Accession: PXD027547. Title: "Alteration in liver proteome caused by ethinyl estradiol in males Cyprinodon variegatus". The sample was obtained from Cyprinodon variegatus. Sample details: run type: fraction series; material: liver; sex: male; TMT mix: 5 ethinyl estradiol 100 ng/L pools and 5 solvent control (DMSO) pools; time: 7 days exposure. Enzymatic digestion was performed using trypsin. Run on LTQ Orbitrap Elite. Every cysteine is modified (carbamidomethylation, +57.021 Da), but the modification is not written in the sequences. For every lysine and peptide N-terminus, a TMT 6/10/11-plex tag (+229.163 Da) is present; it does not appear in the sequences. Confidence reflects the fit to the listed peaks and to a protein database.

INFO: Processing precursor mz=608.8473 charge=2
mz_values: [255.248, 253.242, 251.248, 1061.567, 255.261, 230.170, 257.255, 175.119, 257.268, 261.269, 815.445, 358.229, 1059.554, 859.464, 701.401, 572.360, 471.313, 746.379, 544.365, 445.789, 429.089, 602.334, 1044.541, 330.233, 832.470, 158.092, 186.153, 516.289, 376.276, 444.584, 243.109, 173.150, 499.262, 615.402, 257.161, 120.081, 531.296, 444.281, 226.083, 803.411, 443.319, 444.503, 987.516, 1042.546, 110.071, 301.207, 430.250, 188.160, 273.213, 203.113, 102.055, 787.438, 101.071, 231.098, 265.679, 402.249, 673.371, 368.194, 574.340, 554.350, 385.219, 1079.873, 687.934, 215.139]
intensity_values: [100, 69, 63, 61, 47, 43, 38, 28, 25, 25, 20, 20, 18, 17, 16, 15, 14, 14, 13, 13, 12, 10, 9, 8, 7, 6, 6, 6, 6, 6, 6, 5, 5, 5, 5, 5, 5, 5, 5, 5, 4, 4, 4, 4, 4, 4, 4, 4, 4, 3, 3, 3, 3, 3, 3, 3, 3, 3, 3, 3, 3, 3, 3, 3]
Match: QLTENQVR
Probability correct: 99%
Modifications: only the fixed ones; Precursor mass error: +2.1 ppm; Share of listed intensity explained: 29%; Neutral mass: 1215.680 Da
Peak labels: 175.119 y1; 402.249 y3; 516.289 y4; 746.379 y6; 859.464 y7; 358.229 b1; 471.313 b2; 572.360 b3; 701.401 b4; 815.445 b5; 158.092 y1-NH3; 257.161 y2-NH3; 385.219 y3-NH3; 499.262 y4-NH3; 554.350 b3-H2O; 330.233 a1; 443.319 a2; 544.365 a3; 101.071 imm. Q; 102.055 imm. E; 230.170 tag ion
Further peaks fit a co-eluting peptide: AETAAPAK [z=2] - 376.276 y1; 430.250 b2; 531.296 b3; 602.334 b4; 615.402 y4; 673.371 b5